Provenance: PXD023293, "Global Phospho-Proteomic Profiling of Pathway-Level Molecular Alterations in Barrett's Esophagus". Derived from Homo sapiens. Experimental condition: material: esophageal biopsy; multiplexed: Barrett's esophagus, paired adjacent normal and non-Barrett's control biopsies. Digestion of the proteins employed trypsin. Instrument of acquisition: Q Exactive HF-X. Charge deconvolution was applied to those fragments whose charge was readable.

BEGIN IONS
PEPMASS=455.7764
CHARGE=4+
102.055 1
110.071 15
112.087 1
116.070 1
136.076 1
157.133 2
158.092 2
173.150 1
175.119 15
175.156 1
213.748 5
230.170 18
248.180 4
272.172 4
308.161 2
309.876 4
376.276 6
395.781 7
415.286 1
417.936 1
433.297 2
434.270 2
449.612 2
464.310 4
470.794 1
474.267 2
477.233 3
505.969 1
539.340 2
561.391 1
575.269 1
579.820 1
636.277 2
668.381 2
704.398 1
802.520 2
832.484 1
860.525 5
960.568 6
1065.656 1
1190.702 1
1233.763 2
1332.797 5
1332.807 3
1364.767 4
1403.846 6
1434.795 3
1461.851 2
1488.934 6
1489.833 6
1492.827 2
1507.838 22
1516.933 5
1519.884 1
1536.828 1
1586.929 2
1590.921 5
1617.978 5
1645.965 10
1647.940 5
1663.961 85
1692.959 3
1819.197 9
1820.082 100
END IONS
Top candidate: [TMT6plex]-ASK[TMT6plex]DK[TMT6plex]EGLER
Confidence: 0.90
Mods: a TMT 6/10/11-plex tag on the N-terminus, a TMT 6/10/11-plex tag on K3 and a TMT 6/10/11-plex tag on K5
Mass error: -0.4 ppm
Intensity explained: 43%
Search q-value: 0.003
Species: Homo sapiens
Fragment ions:
  102.055 Imm-E
  112.087 Imm-R-NH3
  158.092 y1-NH3
  175.119 y1
  230.170 tag ion
  449.612 b6(3+)
  474.267 y4
  860.525 b4
  960.568 y6
  1403.846 b7
  1488.934 a8
  1516.933 b8
  1519.884 y9
  1617.978 a9
  1645.965 b9
  1820.082 parent